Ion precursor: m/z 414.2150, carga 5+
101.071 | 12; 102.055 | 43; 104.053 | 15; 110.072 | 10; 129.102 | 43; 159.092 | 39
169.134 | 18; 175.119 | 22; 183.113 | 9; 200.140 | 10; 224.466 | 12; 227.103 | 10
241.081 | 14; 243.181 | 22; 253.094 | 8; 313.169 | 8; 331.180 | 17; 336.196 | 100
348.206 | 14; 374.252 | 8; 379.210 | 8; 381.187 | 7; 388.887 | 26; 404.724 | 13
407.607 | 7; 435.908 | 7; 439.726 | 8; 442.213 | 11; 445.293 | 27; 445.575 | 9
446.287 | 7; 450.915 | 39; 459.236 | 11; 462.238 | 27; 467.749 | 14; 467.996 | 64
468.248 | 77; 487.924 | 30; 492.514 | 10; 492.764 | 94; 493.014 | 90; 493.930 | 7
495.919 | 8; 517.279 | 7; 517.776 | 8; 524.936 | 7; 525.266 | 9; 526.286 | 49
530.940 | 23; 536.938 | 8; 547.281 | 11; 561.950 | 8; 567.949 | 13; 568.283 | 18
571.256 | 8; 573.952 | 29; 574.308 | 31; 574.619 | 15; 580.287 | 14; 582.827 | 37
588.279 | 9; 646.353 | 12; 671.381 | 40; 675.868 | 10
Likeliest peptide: KAMQEEWLKDHPEAAKR 99%
Modified residues: none; Formula: C90H143N27O27S; Calculated mass: 2066.0367 Da; Error: +0.9 ppm; Matched intensity: 50%; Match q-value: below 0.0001; Observed mass: 2066.039 Da
Identified fragments: y1 = 175.119; y3 = 374.252; y4 = 445.293; y6 = 671.381; y6(2+) = 336.196; y6(3+) = 224.466; y7(2+) = 404.724; y8(2+) = 462.238; y9(2+) = 526.286; y10(2+) = 582.827; y10(3+) = 388.887; y11(2+) = 675.868; y11(3+) = 450.915; y12(3+) = 493.930; y13(3+) = 536.938; b2 = 200.140; b3 = 331.180; b4 = 459.236; b5 = 588.279; y9-18(2+) = 517.279; y9-17(2+) = 517.776; y10-17(2+) = 574.308; b2-17 = 183.113; b3-18 = 313.169; b4-17 = 442.213; b5-17 = 571.256; int PE = 227.103; int DH = 253.094; int KDH = 381.187; imm Q = 101.071; imm E = 102.055; imm M = 104.053; imm H = 110.072; imm W = 159.092

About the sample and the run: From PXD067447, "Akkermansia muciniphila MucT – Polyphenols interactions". Source species: Akkermansia muciniphila ATCC BAA-835. The sample: strain: MucT (ATCC BAA-835); material: cells; medium: basal medium; treatment: vehicle control; time: 21 h. The protein sample was treated with trypsin for digestion. Instrument: Orbitrap Exploris 480 (fragmentation by HCD).